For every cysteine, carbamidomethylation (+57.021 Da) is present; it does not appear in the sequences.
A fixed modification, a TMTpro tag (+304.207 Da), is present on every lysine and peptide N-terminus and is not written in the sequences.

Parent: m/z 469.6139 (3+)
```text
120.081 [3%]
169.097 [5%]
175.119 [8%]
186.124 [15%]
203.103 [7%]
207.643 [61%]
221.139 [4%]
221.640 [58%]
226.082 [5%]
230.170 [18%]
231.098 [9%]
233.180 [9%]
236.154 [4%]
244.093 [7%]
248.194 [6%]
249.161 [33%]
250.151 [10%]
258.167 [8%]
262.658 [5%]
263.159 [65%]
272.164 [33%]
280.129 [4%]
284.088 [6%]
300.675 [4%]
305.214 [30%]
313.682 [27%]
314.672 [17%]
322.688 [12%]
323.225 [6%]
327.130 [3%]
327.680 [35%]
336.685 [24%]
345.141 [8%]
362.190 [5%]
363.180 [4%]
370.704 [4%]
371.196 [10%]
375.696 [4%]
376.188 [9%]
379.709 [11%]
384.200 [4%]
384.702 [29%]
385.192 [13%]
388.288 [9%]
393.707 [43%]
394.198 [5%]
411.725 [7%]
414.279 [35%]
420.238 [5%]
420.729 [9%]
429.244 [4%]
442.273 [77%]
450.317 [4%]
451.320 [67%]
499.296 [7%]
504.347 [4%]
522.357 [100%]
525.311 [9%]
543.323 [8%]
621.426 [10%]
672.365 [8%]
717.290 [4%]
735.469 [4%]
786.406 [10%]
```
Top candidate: HTENVAK
Probability: 0.99
PTMs: only the fixed ones | Molecular formula: C49[13C]14H105N13[15N]4O18 | Theoretical neutral mass: 1405.8175 Da | Error: +1.7 ppm | Share of listed intensity explained: 66% | Cleavages seen: 6 of 6 | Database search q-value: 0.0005 | Observed mass: 1405.820 Da | Residues whose order the peaks leave open: none
Fragment annotation:
```text
120.081 [3%] n/a
169.097 [5%] n/a
175.119 [8%] n/a
186.124 [15%] n/a
203.103 [7%] internal TE-CO
207.643 [61%] n/a
221.139 [4%] n/a
221.640 [58%] b1²⁺
226.082 [5%] internal EN-H2O
230.170 [18%] n/a
231.098 [9%] internal TE
233.180 [9%] n/a
236.154 [4%] n/a
244.093 [7%] internal EN
248.194 [6%] n/a
249.161 [33%] n/a
250.151 [10%] n/a
258.167 [8%] n/a
262.658 [5%] n/a
263.159 [65%] b2-H2O²⁺
272.164 [33%] b2²⁺
280.129 [4%] n/a
284.088 [6%] n/a
300.675 [4%] n/a
305.214 [30%] tag ion
313.682 [27%] n/a
314.672 [17%] n/a
322.688 [12%] n/a
323.225 [6%] n/a
327.130 [3%] internal TEN-H2O
327.680 [35%] b3-H2O²⁺
336.685 [24%] b3²⁺
345.141 [8%] internal TEN
362.190 [5%] n/a
363.180 [4%] n/a
370.704 [4%] n/a
371.196 [10%] n/a
375.696 [4%] n/a
376.188 [9%] n/a
379.709 [11%] n/a
384.200 [4%] n/a
384.702 [29%] b4-H2O²⁺
385.192 [13%] b4-NH3²⁺
388.288 [9%] n/a
393.707 [43%] b4²⁺
394.198 [5%] n/a
411.725 [7%] n/a
414.279 [35%] a1
420.238 [5%] n/a
420.729 [9%] n/a
429.244 [4%] n/a
442.273 [77%] b1
450.317 [4%] n/a
451.320 [67%] y1
499.296 [7%] n/a
504.347 [4%] y2-H2O
522.357 [100%] y2
525.311 [9%] b2-H2O
543.323 [8%] b2
621.426 [10%] y3
672.365 [8%] b3
717.290 [4%] n/a
735.469 [4%] y4
786.406 [10%] b4
```

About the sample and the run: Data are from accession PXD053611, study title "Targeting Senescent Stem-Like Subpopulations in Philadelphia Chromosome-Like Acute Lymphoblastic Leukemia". Sample from Mus musculus. Experimental condition: run type: fraction series; material: leukemia cells from xenograft; health: CRLF2-rearranged Ph-like B-cell acute lymphoblastic leukemia; treatment: ruxolitinib in vivo; extract: TiO2 phosphopeptide enrichment; mixed channels: ruxolitinib 0, 3, 7, 28, 56 days in two xenograft models; fraction: 18. The enzyme used for digestion was trypsin. For these measurements the instrument was Q Exactive HF and fragmentation was done by HCD.